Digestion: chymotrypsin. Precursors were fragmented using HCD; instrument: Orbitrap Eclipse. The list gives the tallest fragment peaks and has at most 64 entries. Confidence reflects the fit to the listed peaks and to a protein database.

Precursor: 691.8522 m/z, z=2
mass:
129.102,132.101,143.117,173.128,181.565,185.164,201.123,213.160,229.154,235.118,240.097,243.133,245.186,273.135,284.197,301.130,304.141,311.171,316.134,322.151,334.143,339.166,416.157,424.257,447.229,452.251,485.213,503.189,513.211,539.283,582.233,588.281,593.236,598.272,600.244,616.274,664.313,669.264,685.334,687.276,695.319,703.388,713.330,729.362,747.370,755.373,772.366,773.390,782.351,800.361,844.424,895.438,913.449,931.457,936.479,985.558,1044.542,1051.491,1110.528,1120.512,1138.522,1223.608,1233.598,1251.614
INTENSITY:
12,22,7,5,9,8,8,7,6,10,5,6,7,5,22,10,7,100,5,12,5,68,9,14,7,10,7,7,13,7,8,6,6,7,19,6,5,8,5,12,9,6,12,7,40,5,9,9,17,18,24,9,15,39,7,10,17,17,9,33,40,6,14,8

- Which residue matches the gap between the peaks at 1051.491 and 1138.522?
  It works out to 87.031, which fits serine (S) (residue mass 87.032).

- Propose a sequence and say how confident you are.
  (-17.03)-QGAVISPHYDSLL
Confidence: firm

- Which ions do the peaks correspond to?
  y1 132.101, internal IS-CO 173.128, internal VI-CO 185.164, internal IS 201.123, internal VI 213.160, internal PH 235.118, b3 240.097, y2 245.186, internal HY-CO 273.135, internal AVI 284.197, internal HY 301.130, internal SPH-H2O 304.141, a4 311.171, internal SPH 322.151, b4 339.166, internal HYD 416.157, a5 424.257, b5 452.251, internal SPHY 485.213, internal HYDS 503.189, internal PHYD 513.211, b6 539.283, internal PHYDS 600.244, internal PHYDSL 713.330, y6-H2O 729.362, y6 747.370, b8-H2O 755.373, b8 773.390, y7 844.424, y8-H2O 913.449, y8 931.457, y9 1044.542, b10 1051.491, a11 1110.528, b11-H2O 1120.512, b11 1138.522, a12 1223.608, b12-H2O 1233.598, b12 1251.614